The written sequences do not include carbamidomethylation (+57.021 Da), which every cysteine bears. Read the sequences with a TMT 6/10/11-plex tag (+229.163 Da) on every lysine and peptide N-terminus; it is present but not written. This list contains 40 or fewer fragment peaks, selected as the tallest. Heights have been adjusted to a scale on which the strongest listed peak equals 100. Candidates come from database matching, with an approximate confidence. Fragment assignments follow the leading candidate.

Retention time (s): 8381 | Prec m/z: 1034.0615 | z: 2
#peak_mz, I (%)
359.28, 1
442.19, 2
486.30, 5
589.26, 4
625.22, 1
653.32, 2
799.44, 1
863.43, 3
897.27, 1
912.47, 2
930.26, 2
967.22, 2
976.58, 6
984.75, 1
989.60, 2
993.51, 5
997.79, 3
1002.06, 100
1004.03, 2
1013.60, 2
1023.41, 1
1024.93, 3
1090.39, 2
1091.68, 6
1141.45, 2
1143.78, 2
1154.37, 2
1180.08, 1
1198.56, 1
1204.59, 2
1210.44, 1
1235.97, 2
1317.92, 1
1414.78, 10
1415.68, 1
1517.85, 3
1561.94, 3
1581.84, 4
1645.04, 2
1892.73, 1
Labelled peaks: 486.30 y4; 1091.68 y9; 1414.78 y12 +PII; 1561.94 y13 +F; 653.32 b3 +EM(ox)F; 863.43 b5 +PI; 976.58 b6 +I; 1581.84 b11; 1024.93 precursor-H2O++; 1415.68 y12 isotope
Interpretation: EM(ox)FPIINQFTDVLVR
Match confidence: almost certain
Mass error: +0.5 ppm
Share of listed intensity explained: 22%
Taxon: Mus musculus
Measured neutral mass: 2066.108 Da
Residues the ladder does not order: E1-M2, P4-I5, N7-D11, V12-R15

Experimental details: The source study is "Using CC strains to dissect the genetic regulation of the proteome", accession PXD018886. The sample originates from Mus musculus. The sample: material: liver; strain: Collaborative Cross inbred strains (mixed); mixed: 10 Collaborative Cross mice of both sexes plus pooled reference channel. Digestion was done with trypsin. Instrument used: Orbitrap Fusion Lumos. Fragmentation used: CID. Fragments were measured at unit resolution, so match them within 0.5 m/z.